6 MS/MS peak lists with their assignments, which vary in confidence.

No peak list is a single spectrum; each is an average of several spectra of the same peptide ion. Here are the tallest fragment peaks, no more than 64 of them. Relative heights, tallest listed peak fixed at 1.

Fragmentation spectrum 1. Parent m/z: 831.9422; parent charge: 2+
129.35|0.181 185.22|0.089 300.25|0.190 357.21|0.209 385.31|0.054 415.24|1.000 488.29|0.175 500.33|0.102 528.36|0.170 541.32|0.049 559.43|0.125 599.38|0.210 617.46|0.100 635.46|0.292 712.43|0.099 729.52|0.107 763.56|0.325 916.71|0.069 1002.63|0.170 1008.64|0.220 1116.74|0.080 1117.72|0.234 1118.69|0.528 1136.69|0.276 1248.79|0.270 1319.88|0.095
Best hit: DLDAIQMLQDIFLK (0.90)
Calculated mass: 1661.8698 Da
Explained intensity: 60%
Identified fragments:
635.46 → y5
763.56 → y6
1248.79 → y10
1319.88 → y11
415.24 → b4
528.36 → b5
617.46 → y5-H2O
1117.72 → y9-H2O
1118.69 → y9-NH3
559.43 → y9-H2O^2
500.33 → a5

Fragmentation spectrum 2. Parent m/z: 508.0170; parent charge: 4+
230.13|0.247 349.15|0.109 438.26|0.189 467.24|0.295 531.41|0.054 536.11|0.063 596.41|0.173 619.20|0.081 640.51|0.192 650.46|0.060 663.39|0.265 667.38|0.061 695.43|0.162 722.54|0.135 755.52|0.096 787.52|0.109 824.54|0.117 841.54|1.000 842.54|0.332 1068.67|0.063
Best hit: DHNVPVIADGGISNSGHIVK (0.60)
Identified fragments:
640.51 → y6
841.54 → y8
1068.67 → y11
695.43 → b14^2
824.54 → y8-NH3
349.15 → b3-H2O
438.26 → a4
619.20 → y13-H2O^2 or y13-NH3^2
842.54 → y8 M+1

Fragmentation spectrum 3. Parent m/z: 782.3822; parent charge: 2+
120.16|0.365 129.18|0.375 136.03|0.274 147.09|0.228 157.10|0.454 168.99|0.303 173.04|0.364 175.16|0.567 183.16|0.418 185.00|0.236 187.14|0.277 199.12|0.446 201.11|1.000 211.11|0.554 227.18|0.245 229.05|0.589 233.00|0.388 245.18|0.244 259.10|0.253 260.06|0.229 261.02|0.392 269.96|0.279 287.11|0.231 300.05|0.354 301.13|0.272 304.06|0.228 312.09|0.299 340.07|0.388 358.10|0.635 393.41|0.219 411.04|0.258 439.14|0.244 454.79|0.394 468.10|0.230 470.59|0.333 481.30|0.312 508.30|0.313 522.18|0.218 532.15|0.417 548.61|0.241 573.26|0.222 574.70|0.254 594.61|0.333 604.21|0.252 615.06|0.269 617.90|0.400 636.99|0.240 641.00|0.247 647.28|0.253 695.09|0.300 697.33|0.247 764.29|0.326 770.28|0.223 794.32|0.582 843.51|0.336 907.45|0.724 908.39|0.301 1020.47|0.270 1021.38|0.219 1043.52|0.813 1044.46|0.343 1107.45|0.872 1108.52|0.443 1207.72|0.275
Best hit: EVEVSLLM[Oxidation]DEVER (0.99)
Calculated mass: 1562.7498 Da
Explained intensity: 41%
Identified fragments:
175.16 → y1
304.06 → y2
532.15 → y4
647.28 → y5
794.32 → y6
907.45 → y7
1020.47 → y8
1107.45 → y9
604.21 → y10^2
229.05 → b2
358.10 → b3
770.28 → b7
157.10 → y1-H2O
287.11 → y2-NH3
211.11 → b2-H2O
340.07 → b3-H2O
439.14 → b4-H2O
201.11 → a2
908.39 → y7 M+1
1021.38 → y8 M+1
1108.52 → y9 M+1

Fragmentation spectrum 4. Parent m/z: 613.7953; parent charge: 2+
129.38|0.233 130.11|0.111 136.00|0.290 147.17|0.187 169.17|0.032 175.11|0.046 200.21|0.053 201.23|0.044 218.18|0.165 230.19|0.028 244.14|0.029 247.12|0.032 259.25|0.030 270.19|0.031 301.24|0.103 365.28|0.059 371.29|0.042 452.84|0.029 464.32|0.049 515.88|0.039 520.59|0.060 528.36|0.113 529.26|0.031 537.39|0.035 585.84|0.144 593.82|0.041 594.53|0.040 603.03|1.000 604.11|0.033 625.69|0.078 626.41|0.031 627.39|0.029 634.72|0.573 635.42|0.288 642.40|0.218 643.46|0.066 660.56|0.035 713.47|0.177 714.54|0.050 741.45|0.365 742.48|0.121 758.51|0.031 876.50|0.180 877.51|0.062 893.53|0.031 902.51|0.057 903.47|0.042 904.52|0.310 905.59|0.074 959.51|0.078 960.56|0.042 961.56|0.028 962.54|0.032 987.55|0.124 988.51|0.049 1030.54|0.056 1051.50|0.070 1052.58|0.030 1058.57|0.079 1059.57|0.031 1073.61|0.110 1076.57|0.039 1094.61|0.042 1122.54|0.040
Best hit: AREENVYM[Oxidation]AK (0.99)
Calculated mass: 1225.5761 Da
Explained intensity: 22%
Identified fragments:
147.17 → y1
218.18 → y2
365.28 → y3
528.36 → y4
741.45 → y6
371.29 → y6^2
130.11 → y1-NH3
136.00 → immonium Y
529.26 → y4 M+1
742.48 → y6 M+1

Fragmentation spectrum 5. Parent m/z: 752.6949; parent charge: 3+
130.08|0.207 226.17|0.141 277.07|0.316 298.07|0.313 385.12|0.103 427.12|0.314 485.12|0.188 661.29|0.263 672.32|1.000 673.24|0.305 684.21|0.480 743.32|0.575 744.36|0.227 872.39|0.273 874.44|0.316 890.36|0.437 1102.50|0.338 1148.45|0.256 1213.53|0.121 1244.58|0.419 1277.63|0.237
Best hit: AQAAAEAAPVVEEM[Oxidation]EAPAEEVK (0.90)
Calculated mass: 2255.0627 Da
Explained intensity: 54%
Identified fragments:
672.32 → y6
743.32 → y7
872.39 → y8
1148.45 → y10
1277.63 → y11
684.21 → b8
130.08 → y1-NH3
385.12 → a5
673.24 → y6 M+1
744.36 → y7 M+1

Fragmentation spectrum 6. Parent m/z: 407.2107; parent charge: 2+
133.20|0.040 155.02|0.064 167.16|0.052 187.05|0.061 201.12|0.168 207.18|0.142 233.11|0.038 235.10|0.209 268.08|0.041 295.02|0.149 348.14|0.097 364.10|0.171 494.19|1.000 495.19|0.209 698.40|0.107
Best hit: DGFFSIK (0.90)
Calculated mass: 812.4069 Da
Explained intensity: 54%
Identified fragments:
494.19 → y4
698.40 → y6
155.02 → b2-H2O
495.19 → y4 M+1

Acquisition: The sample comes from Zea mays. Fragmentation type: HCD. Low-resolution MS/MS; allow 0.5 m/z on fragment masses.